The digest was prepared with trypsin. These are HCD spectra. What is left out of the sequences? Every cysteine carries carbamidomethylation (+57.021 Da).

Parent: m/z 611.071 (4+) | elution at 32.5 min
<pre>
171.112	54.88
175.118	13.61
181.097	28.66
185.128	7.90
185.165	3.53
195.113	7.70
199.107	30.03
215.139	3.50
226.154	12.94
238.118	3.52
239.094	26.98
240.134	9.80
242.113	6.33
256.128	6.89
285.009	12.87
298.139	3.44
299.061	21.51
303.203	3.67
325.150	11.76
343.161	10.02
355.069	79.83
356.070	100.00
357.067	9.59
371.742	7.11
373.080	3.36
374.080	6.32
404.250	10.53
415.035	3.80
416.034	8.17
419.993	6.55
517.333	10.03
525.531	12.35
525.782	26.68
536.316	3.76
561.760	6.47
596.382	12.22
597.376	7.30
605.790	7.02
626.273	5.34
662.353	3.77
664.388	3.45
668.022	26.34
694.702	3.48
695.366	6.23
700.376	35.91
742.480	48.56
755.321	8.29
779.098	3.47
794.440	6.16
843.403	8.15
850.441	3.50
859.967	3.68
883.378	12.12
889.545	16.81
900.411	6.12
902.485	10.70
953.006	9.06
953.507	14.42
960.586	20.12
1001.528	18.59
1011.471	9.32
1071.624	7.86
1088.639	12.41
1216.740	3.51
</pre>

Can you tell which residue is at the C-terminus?
K, lysine.

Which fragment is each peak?
303.203 = y3, 404.250 = y4, 517.333 = y5, 742.480 = y7, 371.742 = y7²⁺, 889.545 = y8, 960.586 = y9, 1088.639 = y10, 1216.740 = y11, 794.440 = y14²⁺, 902.485 = y16²⁺, 953.006 = y17²⁺, 1001.528 = y18²⁺, 668.022 = y18³⁺, 700.376 = y19³⁺, 242.113 = b3, 343.161 = b4, 1071.624 = y10-NH3, 536.316 = y10-NH3²⁺, 664.388 = y12-NH3²⁺, 325.150 = b4-H2O, 238.118 = int(GPT-H2O), 256.128 = int(GPT), 626.273 = int(PPTSEN), 953.507 = y17²⁺ isotope

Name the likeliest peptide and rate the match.
SGPTPPTSENEQKQAFPKLTGVK
Reliability: 0.99
Could also be: none close

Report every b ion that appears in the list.
b3 and b4.